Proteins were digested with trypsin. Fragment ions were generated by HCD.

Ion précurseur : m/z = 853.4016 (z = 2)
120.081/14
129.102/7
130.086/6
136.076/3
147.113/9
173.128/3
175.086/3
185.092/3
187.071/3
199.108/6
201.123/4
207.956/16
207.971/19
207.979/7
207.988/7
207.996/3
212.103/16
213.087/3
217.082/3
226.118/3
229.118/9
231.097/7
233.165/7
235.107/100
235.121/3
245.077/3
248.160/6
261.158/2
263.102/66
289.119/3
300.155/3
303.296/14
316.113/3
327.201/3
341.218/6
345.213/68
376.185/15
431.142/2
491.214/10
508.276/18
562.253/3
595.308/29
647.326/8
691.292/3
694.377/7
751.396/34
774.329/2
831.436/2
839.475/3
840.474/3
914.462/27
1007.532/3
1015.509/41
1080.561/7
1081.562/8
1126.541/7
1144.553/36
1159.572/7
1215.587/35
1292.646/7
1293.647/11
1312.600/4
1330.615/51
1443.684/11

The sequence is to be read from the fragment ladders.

Neutral precursor mass: 1704.789 Da, from m/z 853.4016 at charge 2+.

Beginning at water plus a proton (19.018), read the y ions from the C-terminus:
y1 147.113: +128.095 = K
y2 248.160: +101.047 = T
y3 345.213: +97.053 = P
y4 508.276: +163.063 = Y
y5 595.308: +87.032 = S
y6 694.377: +99.069 = V
y7 751.396: +57.019 = G
y8 914.462: +163.066 = Y
y9 1015.509: +101.047 = T
y10 1144.553: +129.044 = E
y11 1215.587: +71.034 = A
y12 1330.615: +115.028 = D
What is left from the last y ion to MH+: 375.18 = a stretch of undetermined residues

b ladder (N-terminus first), start = proton (1.007):
b2 263.102: +262.095 = a gap that fits C(+45.99) + L/I, or D + F, or M + M (order open)
b3 376.185: +113.083 = L/I
b4 491.214: +115.029 = D
b5 562.253: +71.039 = A
b6 691.292: +129.039 = E

Sequence with mass gaps: [262.095 Da]LDAETYGVSYPTK. Leu and Ile weigh the same, so both are written L.

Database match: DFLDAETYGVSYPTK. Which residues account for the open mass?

The gap of 262.095 is DF, calculated 262.095.
Total: 1704.788 Da calculated, 1704.789 Da from the precursor.

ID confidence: 0.99
Fragment assignments: 120.081 (imm F), 129.102 (y1-H2O+), 130.086 (y1-NH3+), 136.076 (imm Y), 147.113 (y1+), 187.071 (int. DA), 199.108 (int. PT), 201.123 (int. LD-CO), 213.087 (int. ET-H2O), 229.118 (int. LD), 231.097 (int. ET), 233.165 (int. FL-CO), 235.107 (a2+), 248.160 (y2+), 261.158 (int. FL), 263.102 (b2+), 300.155 (int. LDA), 316.113 (int. DAE), 327.201 (y3-H2O+), 345.213 (y3+), 376.185 (b3+), 491.214 (b4+), 508.276 (y4+), 562.253 (b5+), 595.308 (y5+), 691.292 (b6+), 694.377 (y6+), 751.396 (y7+), 774.329 (b7-H2O+), 914.462 (y8+), 1015.509 (y9+), 1126.541 (y10-H2O+), 1144.553 (y10+), 1215.587 (y11+), 1312.600 (y12-H2O+), 1330.615 (y12+)